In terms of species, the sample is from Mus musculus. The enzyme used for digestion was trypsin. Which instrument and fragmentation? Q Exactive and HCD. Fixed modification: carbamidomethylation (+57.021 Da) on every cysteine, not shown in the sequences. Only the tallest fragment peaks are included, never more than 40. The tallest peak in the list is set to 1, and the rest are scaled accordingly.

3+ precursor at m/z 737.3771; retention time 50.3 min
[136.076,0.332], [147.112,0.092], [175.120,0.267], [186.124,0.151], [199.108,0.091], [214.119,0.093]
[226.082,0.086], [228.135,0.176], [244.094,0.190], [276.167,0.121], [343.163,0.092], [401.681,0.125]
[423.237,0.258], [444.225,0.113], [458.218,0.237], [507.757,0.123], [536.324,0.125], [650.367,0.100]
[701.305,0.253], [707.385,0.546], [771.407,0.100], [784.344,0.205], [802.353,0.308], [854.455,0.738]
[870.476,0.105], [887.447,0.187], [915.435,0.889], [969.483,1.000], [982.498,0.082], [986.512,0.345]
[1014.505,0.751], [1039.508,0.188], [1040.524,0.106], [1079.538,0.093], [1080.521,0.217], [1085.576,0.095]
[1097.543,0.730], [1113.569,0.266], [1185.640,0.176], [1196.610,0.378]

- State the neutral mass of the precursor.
  Result 2209.109 Da; calc: (m/z − 1.00728) × 3.

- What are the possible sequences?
  HRYEDTLVVQDFGNIFTR
Estimated confidence: 0.99

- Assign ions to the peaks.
  imm. Y 136.076; y1+ 175.120; int(VQ) 228.135; int(QD) 244.094; y2+ 276.167; int(VQD) 343.163; b6++ 401.681; y3+ 423.237; b7++ 458.218; b8++ 507.757; y4+ 536.324; y5+ 650.367; b5+ 701.305; y6+ 707.385; b6-H2O+ 784.344; b6+ 802.353; y7+ 854.455; a7+ 887.447; b7+ 915.435; y8+ 969.483; a8+ 986.512; b8+ 1014.505; y9-H2O+ 1079.538; y9-NH3+ 1080.521; a9+ 1085.576; y9+ 1097.543; b9+ 1113.569; y10+ 1196.610

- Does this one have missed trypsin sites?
  1 skipped, after R2.

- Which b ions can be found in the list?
  b5, b6, b7, b8 and b9.

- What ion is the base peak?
  m/z 969.483 corresponds to y8+, i.e. the last 8 residues (DFGNIFTR), charge 1+.